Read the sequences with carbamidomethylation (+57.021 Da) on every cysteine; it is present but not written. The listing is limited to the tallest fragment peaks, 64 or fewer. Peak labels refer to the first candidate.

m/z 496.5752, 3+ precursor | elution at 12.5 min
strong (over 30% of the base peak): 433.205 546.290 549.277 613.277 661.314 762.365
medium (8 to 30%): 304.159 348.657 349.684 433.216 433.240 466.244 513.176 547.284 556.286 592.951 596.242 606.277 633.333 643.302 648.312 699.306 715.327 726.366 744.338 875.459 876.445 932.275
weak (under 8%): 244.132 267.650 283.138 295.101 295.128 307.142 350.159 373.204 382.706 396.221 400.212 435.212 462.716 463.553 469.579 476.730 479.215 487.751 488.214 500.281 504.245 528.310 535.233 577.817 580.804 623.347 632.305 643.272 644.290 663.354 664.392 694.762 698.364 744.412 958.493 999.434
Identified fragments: 304.159 = y2, 433.205 = y3, 546.290 = y4, 661.314 = y5, 762.365 = y6, 875.459 = y7, 466.244 = b4, 613.277 = b5, 307.142 = b5 2+, 726.366 = b6, 643.302 = y5-H2O, 644.290 = y5-NH3, 958.493 = y8-CH4SO, 549.277 = b5-CH4SO, 596.242 = b5-NH3, 462.716 = b8-H2O 2+, 648.312 = b11-H2O 2+, 698.364 = a6, 433.216 = AM[+15.9949]IT internal
Best match: KHEAM[+15.9949]ITDLEER
P(correct): 99%
Not ruled out: -
Mods: oxidation on M5
Formula: C61H102N18O23S
Calculated mass: 1486.7086 Da
Mass error: -3.2 ppm
Explained intensity: 62%
Backbone bonds with an ion: 7 of 11
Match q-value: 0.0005
Source protein: Myosin-9 (Myh9, Q8VDD5)
Location: 1024-1035
Measured neutral mass: 1486.704 Da
Termini: one end was not made by the enzyme

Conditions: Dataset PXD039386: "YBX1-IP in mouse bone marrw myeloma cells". The sample analysed here came from Mus musculus. Experimental condition: material: bone marrow myeloma cells; treatment: immunoprecipitation with anti-YBX1 antibody; extract: YBX1 immunoprecipitate, in-gel trypsin digest. Enzyme: trypsin. Which instrument and fragmentation? Q Exactive HF and CID.